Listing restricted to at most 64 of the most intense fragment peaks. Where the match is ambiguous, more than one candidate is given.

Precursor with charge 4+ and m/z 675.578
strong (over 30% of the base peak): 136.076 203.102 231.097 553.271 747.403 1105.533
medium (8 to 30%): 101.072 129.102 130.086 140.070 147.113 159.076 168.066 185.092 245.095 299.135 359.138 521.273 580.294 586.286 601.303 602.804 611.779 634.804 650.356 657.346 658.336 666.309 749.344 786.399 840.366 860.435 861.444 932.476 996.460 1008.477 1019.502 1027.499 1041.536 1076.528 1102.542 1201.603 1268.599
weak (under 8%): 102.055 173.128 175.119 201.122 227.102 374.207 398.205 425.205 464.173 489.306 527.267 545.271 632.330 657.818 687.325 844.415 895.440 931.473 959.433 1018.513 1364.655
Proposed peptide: TEGGTTVTVKDDQVYPM[+15.9949]NPPKYDK
Reliability: fairly confident, 90%
Could also be: none in contention
Chemical formula: C117H183N29O42S
Monoisotopic mass: 2698.2796 Da
Intensity explained: 65%
Backbone bonds with an ion: 11 of 23
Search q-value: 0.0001
Taxon: Mus musculus
Measured neutral mass: 2698.283 Da
Order not shown by the fragments: T1-E2, G3-V7, T8-D11, D12-V14, P20-K21, Y22-D23
Ions assigned:
m/z 101.072: immonium Q
m/z 102.055: immonium E
m/z 129.102: y1-H2O+
m/z 130.086: y1-NH3+
m/z 136.076: immonium Y
m/z 147.113: y1+
m/z 159.076: int. GT
m/z 173.128: int. TV-CO
m/z 201.122: int. TV
m/z 203.102: a2+
m/z 231.097: b2+
m/z 245.095: int. PM[+15.9949]
m/z 359.138: int. PM[+15.9949]N
m/z 374.207: y6++
m/z 425.205: y3+
m/z 521.273: y9-CH4SO++
m/z 545.271: b11++
m/z 553.271: y9++
m/z 602.804: y10-CH4SO++
m/z 634.804: y10++
m/z 650.356: y5+
m/z 657.818: b13-H2O++
m/z 747.403: y6+
m/z 844.415: y7-NH3+
m/z 861.444: y7+
m/z 1008.477: y8+
m/z 1027.499: y17++
m/z 1041.536: y9-CH4SO+
m/z 1105.533: y9+
m/z 1268.599: y10+

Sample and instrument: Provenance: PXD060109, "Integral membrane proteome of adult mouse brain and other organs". Biological source: Mus musculus. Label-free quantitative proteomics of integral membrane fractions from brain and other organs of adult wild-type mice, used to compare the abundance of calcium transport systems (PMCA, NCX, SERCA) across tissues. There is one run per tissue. Enzyme used for proteolysis: trypsin.